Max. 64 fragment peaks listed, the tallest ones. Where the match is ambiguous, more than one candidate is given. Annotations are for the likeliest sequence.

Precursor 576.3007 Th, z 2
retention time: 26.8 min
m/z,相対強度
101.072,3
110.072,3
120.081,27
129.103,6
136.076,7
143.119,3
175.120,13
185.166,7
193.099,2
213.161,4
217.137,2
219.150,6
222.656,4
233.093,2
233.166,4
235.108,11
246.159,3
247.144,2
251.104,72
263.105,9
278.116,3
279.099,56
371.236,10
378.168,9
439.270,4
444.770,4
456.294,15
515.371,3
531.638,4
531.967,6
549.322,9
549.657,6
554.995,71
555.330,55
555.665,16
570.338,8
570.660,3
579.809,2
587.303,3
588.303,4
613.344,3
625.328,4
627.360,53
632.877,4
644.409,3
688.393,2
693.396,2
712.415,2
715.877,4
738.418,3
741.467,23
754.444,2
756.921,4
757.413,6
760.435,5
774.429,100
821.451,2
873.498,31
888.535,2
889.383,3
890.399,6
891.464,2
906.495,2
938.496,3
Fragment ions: imm F (120.081); imm Y (136.076); y1 (175.120); VF-CO internal (219.150); y2 (246.159); VF internal (247.144); a2 (251.104); b2 (279.099); b3 (378.168); y4-NH3 (439.270); y4 (456.294); y5 (570.338); y6 (627.360); y7 (774.429); y8 (873.498)
Suggested sequence: DYVFGNPIAR
Match confidence: 99%
PTMs: none | Bonds covered: 7 of 9 | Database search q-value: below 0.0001 | Organism: Acididesulfobacillus acetoxydans | Observed mass: 1150.587 Da | Residues whose order the peaks leave open: D1-Y2, P7-I8

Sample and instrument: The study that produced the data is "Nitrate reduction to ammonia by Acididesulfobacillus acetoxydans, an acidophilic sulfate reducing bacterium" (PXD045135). Sample: Acididesulfobacillus acetoxydans. The sample: strain: DSM 29876; material: cells; medium: anoxic basal medium with glycerol and yeast extract; time: mid-exponential phase; treatment: nitrate as electron acceptor (20 mM nitrate). The enzyme used for digestion was trypsin. Spectra were acquired by HCD fragmentation; the instrument was Orbitrap Exploris 480.